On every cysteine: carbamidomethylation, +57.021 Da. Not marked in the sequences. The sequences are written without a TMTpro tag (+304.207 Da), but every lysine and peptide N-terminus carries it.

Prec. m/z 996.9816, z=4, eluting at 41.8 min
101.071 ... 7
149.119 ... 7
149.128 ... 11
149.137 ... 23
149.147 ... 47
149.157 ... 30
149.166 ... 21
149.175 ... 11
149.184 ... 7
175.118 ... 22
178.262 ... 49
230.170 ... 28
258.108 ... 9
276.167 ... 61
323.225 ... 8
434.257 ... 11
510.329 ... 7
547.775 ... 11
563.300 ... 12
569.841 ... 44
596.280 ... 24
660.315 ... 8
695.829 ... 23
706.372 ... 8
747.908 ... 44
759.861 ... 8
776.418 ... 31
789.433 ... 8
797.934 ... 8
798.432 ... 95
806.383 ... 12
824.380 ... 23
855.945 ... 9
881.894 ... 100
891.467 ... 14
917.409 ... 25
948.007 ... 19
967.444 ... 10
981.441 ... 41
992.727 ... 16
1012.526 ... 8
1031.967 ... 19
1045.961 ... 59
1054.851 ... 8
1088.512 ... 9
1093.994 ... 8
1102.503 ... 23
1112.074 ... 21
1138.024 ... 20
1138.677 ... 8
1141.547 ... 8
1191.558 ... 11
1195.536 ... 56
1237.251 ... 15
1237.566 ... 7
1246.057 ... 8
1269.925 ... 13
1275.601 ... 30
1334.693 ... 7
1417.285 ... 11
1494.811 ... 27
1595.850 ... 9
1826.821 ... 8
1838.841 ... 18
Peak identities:
m/z 175.118: y1 +R
m/z 276.167: y2 +T
m/z 706.372: y6
m/z 1138.677: y7 +K
m/z 569.841: y7++
m/z 1494.811: y11
m/z 747.908: y11++
m/z 1595.850: y12 +T
m/z 798.432: y12++
m/z 855.945: y13++ +D
m/z 891.467: y14++ +A
m/z 948.007: y15++ +I
m/z 1012.526: y16++ +E
m/z 1112.074: y18++ +AQ
m/z 1141.547: y29+++
m/z 434.257: b1 +E
m/z 563.300: b2 +E
m/z 806.383: b5 +GGE
m/z 1191.558: b8 +NRD
m/z 596.280: b8++
m/z 660.315: b9++ +Q
m/z 695.829: b10++ +A
m/z 759.861: b11++ +Q
m/z 824.380: b12++ +E
m/z 881.894: b13++ +D
m/z 917.409: b14++ +A
m/z 981.441: b15++ +Q
m/z 1045.961: b16++ +E
m/z 1102.503: b17++ +I
m/z 1138.024: b18++ +A
m/z 1195.536: b19++ +D
m/z 1246.057: b20++ +T
m/z 1237.251: b29+++
m/z 789.433: y12-H2O++
m/z 1093.994: b17-NH3++
m/z 992.727: precursor-NH3++++
m/z 258.108: internal QE
m/z 101.071: Q immonium
Best hit: EEGGENRDQAQEDAQEIADTPSGDKTSLETR, 99%
Chemical formula: C149[13C]14H264N44[15N]4O67 | Explained intensity: 68% | Backbone bonds with an ion: 20 of 30 | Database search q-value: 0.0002 | From protein: Annexin (Anxa6, F8WIT2) | Position in protein: 510-540 | Organism: Mus musculus

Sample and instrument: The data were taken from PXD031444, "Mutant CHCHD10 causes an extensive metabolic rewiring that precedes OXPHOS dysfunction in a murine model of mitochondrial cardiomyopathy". Derived from Mus musculus. Sample details: material: heart. The proteins were cleaved with trypsin. Tandem mass spectra were obtained on Orbitrap Fusion Lumos by means of HCD fragmentation.